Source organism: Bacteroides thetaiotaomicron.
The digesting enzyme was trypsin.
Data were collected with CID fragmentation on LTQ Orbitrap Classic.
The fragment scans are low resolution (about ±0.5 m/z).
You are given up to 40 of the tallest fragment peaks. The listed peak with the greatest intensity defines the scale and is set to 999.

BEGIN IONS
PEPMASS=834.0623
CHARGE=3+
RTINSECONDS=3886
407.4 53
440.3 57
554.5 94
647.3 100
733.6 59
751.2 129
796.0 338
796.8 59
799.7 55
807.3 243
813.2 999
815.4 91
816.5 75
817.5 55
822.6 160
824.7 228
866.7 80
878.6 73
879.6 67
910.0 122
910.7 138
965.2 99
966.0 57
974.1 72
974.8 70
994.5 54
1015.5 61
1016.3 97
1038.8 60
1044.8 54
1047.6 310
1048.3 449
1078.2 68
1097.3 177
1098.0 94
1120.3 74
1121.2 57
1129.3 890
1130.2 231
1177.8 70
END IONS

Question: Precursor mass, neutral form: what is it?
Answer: 2499.165 Da, from (m/z − 1.00728) × 3.

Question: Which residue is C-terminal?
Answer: It is lysine (K).

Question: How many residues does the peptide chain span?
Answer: The peptide is 20 residues long.

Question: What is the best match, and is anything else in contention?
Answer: DKYFQSYQAM(ox)DIDKYIEQAK
Confidence: near certain, 99%

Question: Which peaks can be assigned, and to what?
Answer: 1129.3 = y18²⁺; 796.0 = y19³⁺; 1047.6 = y17²⁺; 751.2 = y6 or b6-H2O; 910.0 = y15²⁺; 965.2 = y16-H2O²⁺; 554.5 = y9²⁺ or b4; 974.1 = y16²⁺; 1177.8 = b19²⁺; 1078.2 = b17²⁺; 440.3 = y7²⁺; 994.5 = y8

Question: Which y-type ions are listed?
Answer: y7, y8, y15, y16, y17, y18 and y19.

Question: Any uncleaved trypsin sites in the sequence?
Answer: Total missed: 2 (after K2 and K14).